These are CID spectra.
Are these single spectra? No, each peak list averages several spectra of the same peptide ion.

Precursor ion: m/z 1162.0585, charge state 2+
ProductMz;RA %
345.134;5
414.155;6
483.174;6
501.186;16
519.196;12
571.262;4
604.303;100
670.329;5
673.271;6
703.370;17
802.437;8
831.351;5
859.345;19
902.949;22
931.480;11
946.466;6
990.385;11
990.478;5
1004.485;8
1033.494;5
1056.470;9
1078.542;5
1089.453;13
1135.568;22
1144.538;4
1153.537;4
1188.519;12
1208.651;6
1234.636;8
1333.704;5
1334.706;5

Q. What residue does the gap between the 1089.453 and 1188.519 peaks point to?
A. Between the peaks lies a gap of 99.066, matching valine (V), for which the residue mass is 99.068.

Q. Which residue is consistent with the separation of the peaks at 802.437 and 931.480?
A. A residue mass of 129.043, that of glutamate (E), matches the observed gap of 129.043.

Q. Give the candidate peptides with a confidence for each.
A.
1. DAASSSPGWMVVGFEVVPC(cam)SIK [0.99]

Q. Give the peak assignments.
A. b4 at 345.134, b5-H2O at 414.155, b6-H2O at 501.186, b6 at 519.196, internal PGWMV at 571.262, y5 at 604.303, internal PGWMVV at 670.329, b8 at 673.271, y6 at 703.370, y7 at 802.437, a9 at 831.351, b9 at 859.345, y16(2+) at 902.949, y8 at 931.480, y17(2+) at 946.466, b10 at 990.385, y19(2+) at 1033.494, y9 at 1078.542, b11 at 1089.453, y10 at 1135.568, prec-NH3(2+) at 1153.537, b12 at 1188.519, y11 at 1234.636, y12 at 1333.704, y12 isotope at 1334.706